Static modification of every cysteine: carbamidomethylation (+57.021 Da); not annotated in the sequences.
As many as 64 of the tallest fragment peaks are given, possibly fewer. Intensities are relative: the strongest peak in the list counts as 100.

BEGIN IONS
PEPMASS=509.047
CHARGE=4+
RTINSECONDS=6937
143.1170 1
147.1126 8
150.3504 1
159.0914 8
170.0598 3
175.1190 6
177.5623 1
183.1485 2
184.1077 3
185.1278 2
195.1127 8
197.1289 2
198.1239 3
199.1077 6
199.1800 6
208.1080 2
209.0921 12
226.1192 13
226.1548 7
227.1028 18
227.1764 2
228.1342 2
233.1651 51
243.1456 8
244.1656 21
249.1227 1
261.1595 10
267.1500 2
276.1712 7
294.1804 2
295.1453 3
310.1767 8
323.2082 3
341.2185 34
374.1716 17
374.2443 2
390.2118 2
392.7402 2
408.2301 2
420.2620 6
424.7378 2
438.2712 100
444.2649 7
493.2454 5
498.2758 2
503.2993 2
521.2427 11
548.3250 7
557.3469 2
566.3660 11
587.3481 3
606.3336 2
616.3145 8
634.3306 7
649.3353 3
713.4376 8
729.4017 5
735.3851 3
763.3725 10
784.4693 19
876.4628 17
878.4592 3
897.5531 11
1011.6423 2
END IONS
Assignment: FINKPEFFLLAFKPPPK (confident, 99%)
Mods: none
Calculated monoisotopic mass: 2032.1550 Da
Share of listed intensity explained: 76%
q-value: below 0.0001
Precursor neutral mass: 2032.159 Da
Stretches of unproven order: F1-I2, N3-K4, P5-F7, F8-L9
Peak annotations: 438.2712 [y4] | 233.1651 [a2] | 341.2185 [y3] | 244.1656 [y2] | 784.4693 [y7] | 227.1028 [internal-PE] | 374.1716 [internal-PEF] | 876.4628 [b7] | 209.0921 [internal-PE-18] | 897.5531 [y8] | 521.2427 [internal-PEFF] | 566.3660 [y5] | 261.1595 [b2] | 713.4376 [y6] | 147.1126 [y1] | 195.1127 [internal-PP] | 243.1456 [internal-NK] | 276.1712 [internal-FK] | 226.1548 [y2-18] | 199.1077 [internal-PE-28] | 420.2620 [y4-18] | 199.1800 [internal-LL-28] | 295.1453 [internal-FF] | 323.2082 [y3-18] | 267.1500 [internal-FF-28] | 392.7402 [y7^2] | 408.2301 [internal-FFL] | 228.1342 [internal-IN] | 503.2993 [b4] | 374.2443 [internal-FLL] | 227.1764 [internal-LL] | 185.1278 [internal-LA]

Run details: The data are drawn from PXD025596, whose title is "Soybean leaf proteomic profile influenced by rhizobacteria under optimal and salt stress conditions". Biological source: Glycine max. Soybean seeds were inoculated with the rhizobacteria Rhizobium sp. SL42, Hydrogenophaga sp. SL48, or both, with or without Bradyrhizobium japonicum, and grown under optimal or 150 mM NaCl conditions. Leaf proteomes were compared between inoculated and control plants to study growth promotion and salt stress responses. Sample details: material: leaf; setting: growth chamber, vermiculite; time: 28 days after planting. Peptides were produced with trypsin as the protease. Data acquired on Q Exactive HF.